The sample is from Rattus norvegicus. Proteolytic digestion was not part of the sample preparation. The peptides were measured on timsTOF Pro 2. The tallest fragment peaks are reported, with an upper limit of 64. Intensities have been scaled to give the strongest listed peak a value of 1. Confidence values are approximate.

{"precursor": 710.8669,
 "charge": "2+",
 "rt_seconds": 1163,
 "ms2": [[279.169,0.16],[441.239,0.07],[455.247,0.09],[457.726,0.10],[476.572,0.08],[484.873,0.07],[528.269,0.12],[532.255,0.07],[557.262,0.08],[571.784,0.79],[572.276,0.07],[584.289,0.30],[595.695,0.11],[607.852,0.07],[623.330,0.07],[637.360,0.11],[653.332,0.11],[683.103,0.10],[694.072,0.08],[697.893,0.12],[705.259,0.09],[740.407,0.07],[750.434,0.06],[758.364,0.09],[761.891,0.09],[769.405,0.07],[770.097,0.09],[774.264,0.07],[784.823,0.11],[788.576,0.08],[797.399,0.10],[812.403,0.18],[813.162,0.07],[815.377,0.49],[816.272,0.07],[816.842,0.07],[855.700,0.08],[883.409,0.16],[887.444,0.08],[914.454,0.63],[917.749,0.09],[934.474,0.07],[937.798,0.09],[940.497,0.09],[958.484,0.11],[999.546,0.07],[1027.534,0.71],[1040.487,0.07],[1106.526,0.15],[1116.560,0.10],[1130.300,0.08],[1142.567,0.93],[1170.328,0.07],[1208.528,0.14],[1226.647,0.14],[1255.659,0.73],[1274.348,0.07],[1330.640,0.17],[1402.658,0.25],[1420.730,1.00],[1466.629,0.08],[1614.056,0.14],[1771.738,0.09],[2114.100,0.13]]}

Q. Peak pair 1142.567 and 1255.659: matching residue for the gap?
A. With a residue mass of 113.084, leucine or isoleucine (L/I) matches the gap of 113.092.

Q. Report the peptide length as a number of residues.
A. A total of 14 residues.

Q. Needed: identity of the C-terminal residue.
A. F (phenylalanine).

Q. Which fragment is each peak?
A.
y2 279.169
b5 455.247
b6 584.289
b8 758.364
b9 815.377
b10 914.454
b10^2+ 457.726
b11 1027.534
b12 1142.567
b12^2+ 571.784
b13 1255.659
b7-H2O 653.332
b9-H2O 797.399
a11 999.546
precursor 1420.730
b12^2+ 13C 572.276

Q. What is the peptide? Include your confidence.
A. SPAKAESSGVIDLF, near certain

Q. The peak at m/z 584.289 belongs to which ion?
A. m/z 584.289 is identified as b6, representing the first 6 residues (SPAKAE), charge 1+.

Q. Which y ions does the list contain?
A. y2.